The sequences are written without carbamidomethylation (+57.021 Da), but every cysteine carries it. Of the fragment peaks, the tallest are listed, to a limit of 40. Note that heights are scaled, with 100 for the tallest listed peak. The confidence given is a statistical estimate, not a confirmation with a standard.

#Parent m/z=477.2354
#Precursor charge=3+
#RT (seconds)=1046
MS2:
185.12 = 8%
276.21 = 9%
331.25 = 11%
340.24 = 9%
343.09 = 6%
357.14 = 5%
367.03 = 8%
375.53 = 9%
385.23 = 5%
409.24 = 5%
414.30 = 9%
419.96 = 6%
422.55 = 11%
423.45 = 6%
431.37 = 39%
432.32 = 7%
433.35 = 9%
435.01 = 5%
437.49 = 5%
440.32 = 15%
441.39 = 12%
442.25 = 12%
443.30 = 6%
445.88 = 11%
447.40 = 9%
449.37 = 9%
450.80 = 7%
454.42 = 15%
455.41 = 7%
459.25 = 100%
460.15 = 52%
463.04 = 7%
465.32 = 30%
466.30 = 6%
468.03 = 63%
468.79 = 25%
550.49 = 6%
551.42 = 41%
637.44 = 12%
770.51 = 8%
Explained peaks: 454.42 -> y4; 551.42 -> y5; 276.21 -> y5^2; 340.24 -> y6^2; 637.44 -> b6; 440.32 -> b8^2; 331.25 -> y6-H2O^2; 449.37 -> b4-NH3; 431.37 -> b8-H2O^2
Assignment: EAQHGNNQPAVK(+8.01)E
Confidence: 0.55
Next best: something else - 0.45

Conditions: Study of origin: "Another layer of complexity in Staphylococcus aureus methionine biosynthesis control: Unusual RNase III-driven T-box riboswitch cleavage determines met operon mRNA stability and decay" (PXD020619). The sample originates from Staphylococcus aureus subsp. aureus str. Newman. enzyme=trypsin. Fragmented using CID. Expect fragment mass errors of up to 0.5 m/z.